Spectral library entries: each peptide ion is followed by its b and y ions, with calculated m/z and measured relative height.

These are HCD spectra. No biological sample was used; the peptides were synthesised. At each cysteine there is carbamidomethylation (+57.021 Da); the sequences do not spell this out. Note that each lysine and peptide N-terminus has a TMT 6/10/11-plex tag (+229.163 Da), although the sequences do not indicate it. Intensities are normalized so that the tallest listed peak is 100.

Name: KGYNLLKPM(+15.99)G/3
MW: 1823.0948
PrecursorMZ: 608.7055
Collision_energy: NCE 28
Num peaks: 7
320.1275 100 y3
404.2601 20 b3^2
461.2816 40 b4^2
517.8236 60 b5^2
574.3656 60 b6^2
677.3854 20 y4
752.9946 100 b7^2

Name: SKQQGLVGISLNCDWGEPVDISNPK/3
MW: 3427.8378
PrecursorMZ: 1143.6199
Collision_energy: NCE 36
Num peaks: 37
317.2022 2 b1
337.7337 1 b2^2
376.2757 15 y1
465.7923 4 b4^2
473.3285 100 y2
494.3030 9 b5^2
549.8215 4 y8^2
550.8450 29 b6^2
587.3714 16 y3
600.3793 28 b7^2
628.8900 55 b8^2
674.4034 38 y4
685.4320 25 b9^2
728.9481 27 b10^2
785.4901 6 b11^2
787.4875 21 y5
802.5187 6 b3
842.5115 15 b12^2
902.5145 22 y6
922.5269 5 b13^2
930.5773 8 b4
980.0403 32 b14^2
987.5988 10 b5
1001.5829 4 y7
1073.0800 5 b15^2
1098.6356 68 y8
1100.6829 24 b6
1166.1121 11 b17^2
1199.7512 23 b7
1227.6782 5 y9
1256.7727 15 b8
1284.6997 18 y10
1369.8568 16 b9
1456.8888 6 b10
1470.7791 6 y11
1569.9729 2 b11
1684.0157 2 b12

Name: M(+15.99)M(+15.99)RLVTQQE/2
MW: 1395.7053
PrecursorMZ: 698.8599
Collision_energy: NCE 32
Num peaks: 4
276.1190 50 y2
446.7509 17 b5^2
505.2253 17 y4
625.3334 100 b8^2

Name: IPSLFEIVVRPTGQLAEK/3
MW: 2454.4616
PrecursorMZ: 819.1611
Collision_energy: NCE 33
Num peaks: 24
343.2543 67 b1
376.2757 7 y1
505.3183 2 y2
527.3391 1 b3
536.8137 2 y8^2
576.3555 4 y3
640.4232 3 b4
664.3984 2 y10^2
689.4395 2 y4
692.4317 6 b10^2
713.9326 3 y11^2
770.4746 11 y12^2
787.4915 2 b5
834.9959 3 y13^2
874.5195 1 y6
908.5302 6 y14^2
916.5341 7 b6
965.0721 1 y15^2
1008.5882 3 y16^2
1029.6182 2 b7
1040.6039 4 b17^2
1057.1146 100 y17^2
1072.6200 9 y8
1128.6866 2 b8

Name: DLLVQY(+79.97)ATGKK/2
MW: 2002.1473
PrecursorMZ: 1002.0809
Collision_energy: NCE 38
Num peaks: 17
345.1971 100 b1
376.2757 52 y1
458.2812 100 b2
571.3653 99 b3
670.4337 49 b4
716.9019 9 y8^2
733.5336 12 y2
773.4440 7 y9^2
790.5551 31 y3
798.4922 28 b5
814.4467 7 b10^2
829.9860 10 y10^2
891.6028 21 y4
1041.5220 11 b6
1205.6696 12 y6
1432.7965 15 y8
1545.8806 9 y9

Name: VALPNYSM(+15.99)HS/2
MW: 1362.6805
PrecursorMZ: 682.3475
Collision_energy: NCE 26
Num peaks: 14
243.1088 68 y2
329.2386 13 b1
390.1442 12 y3
400.2757 13 b2
477.1762 9 y4
513.3598 52 b3
629.8262 78 b9^2
724.4555 30 b5
851.3352 27 y7
887.5188 36 b6
964.4193 10 y8
974.5508 56 b7
1035.4564 15 y9
1121.5863 100 b8

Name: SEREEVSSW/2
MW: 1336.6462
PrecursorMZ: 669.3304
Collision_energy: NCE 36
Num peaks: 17
205.0972 94 y1
292.1292 61 y2
317.2022 10 b1
366.1979 21 b4^2
430.7192 100 b5^2
446.2448 25 b2
480.2534 28 b6^2
523.7694 48 b7^2
567.2855 55 b8^2
602.3459 6 b3
731.3885 4 b4
860.4312 40 b5
892.4159 27 y7
959.4995 16 b6
1021.4585 13 y8
1046.5316 19 b7
1133.5636 13 b8

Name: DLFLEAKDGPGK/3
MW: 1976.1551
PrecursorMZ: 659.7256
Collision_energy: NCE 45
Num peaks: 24
345.1971 100 b1
376.2757 16 y1
458.2812 56 b2
530.3500 25 y3
565.8503 6 y7^2
587.3714 89 y4
605.3496 62 b3
630.3716 3 y8^2
638.3893 2 b7^2
686.9136 3 y9^2
695.9028 12 b8^2
702.3984 19 y5
718.4337 29 b4
724.4135 2 b9^2
760.4479 2 y10^2
801.4506 1 b11^2
816.9899 1 y11^2
847.4763 35 b5
918.5134 14 b6
1059.6562 2 y6
1130.6934 2 y7
1259.7360 2 y8
1372.8201 1 y9
1390.7982 1 b8

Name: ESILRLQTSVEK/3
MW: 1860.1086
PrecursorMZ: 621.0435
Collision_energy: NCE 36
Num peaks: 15
253.1628 25 y2^2
359.2128 25 b1
376.2757 75 y1
414.7607 50 b5^2
505.3183 100 y2
559.3289 75 b3
604.3867 50 y3
629.3718 25 b9^2
672.4130 50 b4
691.4188 75 y4
743.4274 75 b11^2
751.9588 100 y11^2
792.4664 75 y5
920.5250 25 y6
1033.6091 25 y7

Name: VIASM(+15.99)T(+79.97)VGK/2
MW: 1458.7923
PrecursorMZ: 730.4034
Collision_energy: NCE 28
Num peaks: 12
329.2386 89 b1
376.2757 45 y1
433.2972 90 y2
442.3227 70 b2
513.3598 47 b3
532.3656 100 y3
566.2878 5 y8^2
600.3918 24 b4
747.4272 6 b5
947.4470 10 y6
1018.4842 19 y7
1131.5682 14 y8

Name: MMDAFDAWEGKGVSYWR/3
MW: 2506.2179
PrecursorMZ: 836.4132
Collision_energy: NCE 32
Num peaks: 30
175.1190 30 y1
361.2107 22 b1
492.2512 8 b2
591.3351 38 y8^2
607.2781 54 b3
611.2936 8 y4
655.8564 9 y9^2
678.3152 16 b4
710.3621 3 y5
748.8960 12 y10^2
767.3835 16 y6
784.4146 100 y11^2
825.3837 8 b5
841.9280 7 y12^2
870.9281 11 b11^2
899.4388 11 b12^2
915.4623 9 y13^2
940.4106 72 b6
948.9731 9 b13^2
950.9808 41 y14^2
992.4891 9 b14^2
1008.4943 11 y15^2
1011.4477 23 b7
1074.0145 23 y16^2
1167.0604 19 b16^2
1181.6628 13 y8
1197.5270 7 b8
1310.7054 12 y9
1326.5696 8 b9
1567.8219 5 y11

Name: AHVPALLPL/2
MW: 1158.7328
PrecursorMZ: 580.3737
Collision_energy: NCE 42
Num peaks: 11
229.1547 100 y2
301.2073 17 b1
317.6974 20 b4^2
342.2387 2 y3
353.2159 43 b5^2
409.7579 1 b6^2
438.2662 78 b2
537.3347 77 b3
634.3874 2 b4
705.4245 13 b5
818.5086 6 b6